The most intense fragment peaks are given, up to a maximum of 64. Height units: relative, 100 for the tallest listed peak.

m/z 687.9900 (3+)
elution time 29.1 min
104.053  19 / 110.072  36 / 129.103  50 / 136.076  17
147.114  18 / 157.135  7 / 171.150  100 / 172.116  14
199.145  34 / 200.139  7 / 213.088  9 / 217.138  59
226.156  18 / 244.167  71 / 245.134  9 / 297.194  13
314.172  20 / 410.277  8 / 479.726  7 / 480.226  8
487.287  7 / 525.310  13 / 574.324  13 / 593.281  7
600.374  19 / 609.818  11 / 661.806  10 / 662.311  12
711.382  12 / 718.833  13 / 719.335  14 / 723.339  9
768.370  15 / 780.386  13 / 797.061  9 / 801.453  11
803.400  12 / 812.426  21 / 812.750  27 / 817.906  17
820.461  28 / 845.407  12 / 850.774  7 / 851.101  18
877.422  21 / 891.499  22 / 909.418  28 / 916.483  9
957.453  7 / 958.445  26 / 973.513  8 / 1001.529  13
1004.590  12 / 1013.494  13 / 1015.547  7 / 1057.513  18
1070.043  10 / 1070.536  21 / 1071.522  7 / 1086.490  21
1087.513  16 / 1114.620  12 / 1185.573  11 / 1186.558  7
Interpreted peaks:
- 147.114: y1 +K
- 958.445: y8
- 479.726: y8(2+)
- 780.386: y13(2+)
- 909.418: y15(2+) +EE
- 245.134: b2 +MI
- 719.335: b12(2+)
- 129.103: y1-18
- 877.422: y15-64(2+)
- 957.453: y16-17(2+)
- 1087.513: b9-17
- 217.138: a2
- 104.053: M immonium
- 136.076: Y immonium
- 480.226: y8(2+) 13C
Candidates: {"MIEENPAYRDFATM[Oxidation]MVK": 0.45, "MIEENPAYRDFATMM[Oxidation]VK": 0.45}
Localization is not certain.
Source protein: Formate--tetrahydrofolate ligase (fhs, A0A1M6DXT7)
Residues: 501-517
Further peaks fit a co-eluting peptide: VVDPAKIDYLVVNHVEMDHSGSVPK (4+), giving b2 199.145, y2 244.167, b3 314.172, y5 487.287, y6 574.324, y7 711.382, y10 1086.490, b10 1114.620, y11 1185.573

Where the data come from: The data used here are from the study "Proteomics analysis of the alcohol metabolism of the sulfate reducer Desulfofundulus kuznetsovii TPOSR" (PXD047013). Material from Desulfofundulus sp. TPOSR was analysed. Sample details: strain: TPOSR (DSM 110707); genome: GCF_011393055.1; material: cells; treatment: lactate (20 mM) as electron donor; time: mid-exponential phase. Proteins were cut into peptides with trypsin. Precursors were fragmented using HCD; instrument: Orbitrap Exploris 480.